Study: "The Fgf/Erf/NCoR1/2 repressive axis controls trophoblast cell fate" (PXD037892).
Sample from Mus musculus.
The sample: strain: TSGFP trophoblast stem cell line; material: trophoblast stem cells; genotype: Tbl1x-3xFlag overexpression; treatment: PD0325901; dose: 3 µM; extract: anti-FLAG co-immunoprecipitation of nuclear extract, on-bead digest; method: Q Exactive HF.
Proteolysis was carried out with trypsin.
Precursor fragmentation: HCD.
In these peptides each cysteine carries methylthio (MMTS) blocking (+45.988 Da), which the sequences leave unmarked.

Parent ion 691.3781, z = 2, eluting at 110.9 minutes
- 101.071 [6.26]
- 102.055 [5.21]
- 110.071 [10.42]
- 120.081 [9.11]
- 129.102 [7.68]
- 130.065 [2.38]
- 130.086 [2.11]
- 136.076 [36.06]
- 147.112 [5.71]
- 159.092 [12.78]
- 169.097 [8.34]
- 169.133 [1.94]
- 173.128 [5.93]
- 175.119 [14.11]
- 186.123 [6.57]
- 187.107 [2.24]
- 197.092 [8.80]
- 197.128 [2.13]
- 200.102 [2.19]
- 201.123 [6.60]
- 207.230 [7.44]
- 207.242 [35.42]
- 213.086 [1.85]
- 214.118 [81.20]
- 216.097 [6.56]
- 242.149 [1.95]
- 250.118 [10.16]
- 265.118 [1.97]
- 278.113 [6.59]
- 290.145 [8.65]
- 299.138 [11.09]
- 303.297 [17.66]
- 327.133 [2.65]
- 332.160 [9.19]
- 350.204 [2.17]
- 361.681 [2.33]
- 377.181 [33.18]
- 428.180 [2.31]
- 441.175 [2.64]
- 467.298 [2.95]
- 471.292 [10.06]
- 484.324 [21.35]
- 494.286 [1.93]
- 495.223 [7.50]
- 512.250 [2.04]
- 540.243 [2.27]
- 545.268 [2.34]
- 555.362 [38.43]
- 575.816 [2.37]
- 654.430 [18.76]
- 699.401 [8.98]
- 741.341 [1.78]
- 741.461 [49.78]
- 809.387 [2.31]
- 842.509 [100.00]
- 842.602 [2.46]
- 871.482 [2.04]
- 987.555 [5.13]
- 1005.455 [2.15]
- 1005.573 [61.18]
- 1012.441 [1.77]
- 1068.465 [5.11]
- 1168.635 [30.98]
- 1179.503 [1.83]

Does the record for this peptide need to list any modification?
No.

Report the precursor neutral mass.
1380.742 Da, obtained as 2 × (m/z − 1.00728).

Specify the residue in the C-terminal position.
Arginine, R.

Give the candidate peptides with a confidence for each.
VNYYTSVAPVLR
Reliability: 0.99

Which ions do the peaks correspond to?
136.076 (imm. Y) | 169.097 (internal AP) | 169.133 (internal PV-CO) | 175.119 (y(1)) | 186.123 (a(2)) | 187.107 (internal SV) | 197.092 (b(2)-NH3) | 197.128 (internal PV) | 214.118 (b(2)) | 250.118 (internal NY-CO) | 265.118 (internal YT) | 278.113 (internal NY) | 299.138 (internal YY-CO) | 327.133 (internal YY) | 377.181 (b(3)) | 428.180 (internal YYT) | 441.175 (internal NYY) | 467.298 (y(4)-NH3) | 484.324 (y(4)) | 494.286 (y(9)-H2O^2+) | 512.250 (a(4)) | 540.243 (b(4)) | 555.362 (y(5)) | 575.816 (y(10)-H2O^2+) | 654.430 (y(6)) | 741.461 (y(7)) | 809.387 (b(7)-H2O) | 842.509 (y(8)) | 987.555 (y(9)-H2O) | 1005.573 (y(9)) | 1168.635 (y(10))

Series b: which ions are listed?
b2, b3 and b4.

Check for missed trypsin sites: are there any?
None.